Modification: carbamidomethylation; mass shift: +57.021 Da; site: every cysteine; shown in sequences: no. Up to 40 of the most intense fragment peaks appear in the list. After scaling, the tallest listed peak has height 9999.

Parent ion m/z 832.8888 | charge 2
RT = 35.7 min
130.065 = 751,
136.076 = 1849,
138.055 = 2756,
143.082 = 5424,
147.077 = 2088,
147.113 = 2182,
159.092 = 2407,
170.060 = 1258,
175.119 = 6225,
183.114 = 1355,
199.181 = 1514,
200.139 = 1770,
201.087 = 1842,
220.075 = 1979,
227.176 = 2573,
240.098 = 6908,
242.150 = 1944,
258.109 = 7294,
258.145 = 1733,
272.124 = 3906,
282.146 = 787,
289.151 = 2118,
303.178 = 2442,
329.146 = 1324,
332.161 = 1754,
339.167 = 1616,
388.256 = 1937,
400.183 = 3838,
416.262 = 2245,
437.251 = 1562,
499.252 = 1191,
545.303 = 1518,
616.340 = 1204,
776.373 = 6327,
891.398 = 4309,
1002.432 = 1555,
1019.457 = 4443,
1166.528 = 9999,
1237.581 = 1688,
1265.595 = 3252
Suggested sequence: AAEQVFQDCAEIQR 0.99
Formula: C69H109N21O25S
Bonds covered: 12 of 13
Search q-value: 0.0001
Protein match: Angiopoietin-2 (ANGPT4, F6YF49)
Stretches of unproven order: none
Fragment annotation:
130.065 = 751 "none",
136.076 = 1849 "none",
138.055 = 2756 "none",
143.082 = 5424 "b2",
147.077 = 2088 "none",
147.113 = 2182 "none",
159.092 = 2407 "none",
170.060 = 1258 "none",
175.119 = 6225 "y1",
183.114 = 1355 "none",
199.181 = 1514 "none",
200.139 = 1770 "none",
201.087 = 1842 "int. AE",
220.075 = 1979 "none",
227.176 = 2573 "none",
240.098 = 6908 "int. EQ-18",
242.150 = 1944 "int. IQ",
258.109 = 7294 "int. EQ",
258.145 = 1733 "none",
272.124 = 3906 "b3",
282.146 = 787 "none",
289.151 = 2118 "none",
303.178 = 2442 "y2",
329.146 = 1324 "int. AEQ",
332.161 = 1754 "none",
339.167 = 1616 "none",
388.256 = 1937 "none",
400.183 = 3838 "b4",
416.262 = 2245 "y3",
437.251 = 1562 "none",
499.252 = 1191 "b5",
545.303 = 1518 "y4",
616.340 = 1204 "y5",
776.373 = 6327 "y6",
891.398 = 4309 "y7",
1002.432 = 1555 "y8-17",
1019.457 = 4443 "y8",
1166.528 = 9999 "y9",
1237.581 = 1688 "none",
1265.595 = 3252 "y10"

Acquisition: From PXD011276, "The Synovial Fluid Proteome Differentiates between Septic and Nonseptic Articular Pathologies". Sample origin: Equus caballus. Sample details: material: synovial fluid; health: healthy; collection: post mortem, abattoir; extract: ProteoMiner low-abundance protein enrichment, on-bead tryptic digest. Proteins were cut into peptides with trypsin. Spectra were acquired on Q Exactive.